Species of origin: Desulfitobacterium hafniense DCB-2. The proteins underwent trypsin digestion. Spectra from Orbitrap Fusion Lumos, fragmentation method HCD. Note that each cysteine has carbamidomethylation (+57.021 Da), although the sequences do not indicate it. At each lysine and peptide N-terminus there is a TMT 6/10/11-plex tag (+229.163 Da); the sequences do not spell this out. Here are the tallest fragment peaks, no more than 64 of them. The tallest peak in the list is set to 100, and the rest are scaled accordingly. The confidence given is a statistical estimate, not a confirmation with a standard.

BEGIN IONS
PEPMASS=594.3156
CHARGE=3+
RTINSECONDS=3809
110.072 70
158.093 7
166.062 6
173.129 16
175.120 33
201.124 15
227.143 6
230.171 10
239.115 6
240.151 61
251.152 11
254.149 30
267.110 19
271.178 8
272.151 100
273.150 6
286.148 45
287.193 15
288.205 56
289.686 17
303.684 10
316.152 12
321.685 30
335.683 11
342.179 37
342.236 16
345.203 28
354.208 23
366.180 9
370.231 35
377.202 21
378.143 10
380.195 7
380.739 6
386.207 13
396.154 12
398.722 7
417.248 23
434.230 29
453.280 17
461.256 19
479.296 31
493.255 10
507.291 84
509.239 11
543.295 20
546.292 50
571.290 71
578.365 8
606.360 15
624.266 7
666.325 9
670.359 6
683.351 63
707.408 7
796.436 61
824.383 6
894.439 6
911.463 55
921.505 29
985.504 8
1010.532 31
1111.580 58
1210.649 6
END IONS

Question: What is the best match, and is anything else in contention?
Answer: GM[Oxidation]HVTVDIHEEIR [99%]

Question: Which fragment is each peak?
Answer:
mz,ion
175.120,y1
288.205,y2
417.248,y3
546.292,y4
683.351,y5
342.179,y5++
796.436,y6
398.722,y6++
911.463,y7
1010.532,y8
1111.580,y9
1210.649,y10
287.193,b1
434.230,b2
571.290,b3
286.148,b3++
670.359,b4
335.683,b4++
386.207,b5++
985.504,b7
493.255,b7++
158.093,y1-NH3
271.178,y2-NH3
666.325,y5-NH3
894.439,y7-NH3
370.231,b2-CH4SO
507.291,b3-CH4SO
606.360,b4-CH4SO
707.408,b5-CH4SO
377.202,b5-H2O++
921.505,b7-CH4SO
543.295,a3
173.129,int VT-CO
201.124,int VT
239.115,int HE-CO
251.152,int IH
267.110,int HE
316.152,int TVD
366.180,int DIH
378.143,int HEE-H2O
380.195,int IHE
396.154,int HEE
509.239,int IHEE
110.072,Imm-H
230.171,tag ion